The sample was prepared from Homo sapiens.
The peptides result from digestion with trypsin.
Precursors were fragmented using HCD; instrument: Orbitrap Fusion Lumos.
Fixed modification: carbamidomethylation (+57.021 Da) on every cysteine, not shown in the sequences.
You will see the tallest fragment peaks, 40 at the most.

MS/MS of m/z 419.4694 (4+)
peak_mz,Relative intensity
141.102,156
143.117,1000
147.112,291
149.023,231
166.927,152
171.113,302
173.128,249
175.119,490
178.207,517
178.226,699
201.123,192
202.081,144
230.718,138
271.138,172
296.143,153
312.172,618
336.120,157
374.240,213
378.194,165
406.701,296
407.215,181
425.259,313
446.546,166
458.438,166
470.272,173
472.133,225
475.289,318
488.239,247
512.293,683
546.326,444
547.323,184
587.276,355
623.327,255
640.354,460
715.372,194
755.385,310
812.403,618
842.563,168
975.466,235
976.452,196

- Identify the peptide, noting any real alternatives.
  AVSK[GG]TVYGDQSLHR
Confidence: 0.99

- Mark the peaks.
  y1 175.119; y2 312.172; y3 425.259; y4 512.293; y5 640.354; y6 755.385; y6++ 378.194; y7 812.403; y7++ 406.701; y8 975.466; y8++ 488.239; b2 171.113; y5-NH3 623.327; a2 143.117; int TV-CO 173.128; int TV 201.123; int YGD 336.120

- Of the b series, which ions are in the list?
  b2.

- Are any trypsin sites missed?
  No, none.

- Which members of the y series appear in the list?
  y1, y2, y3, y4, y5, y6, y7 and y8.

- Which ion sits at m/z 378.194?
  The peak at m/z 378.194 is y6++: the last 6 residues (DQSLHR), charge 2+.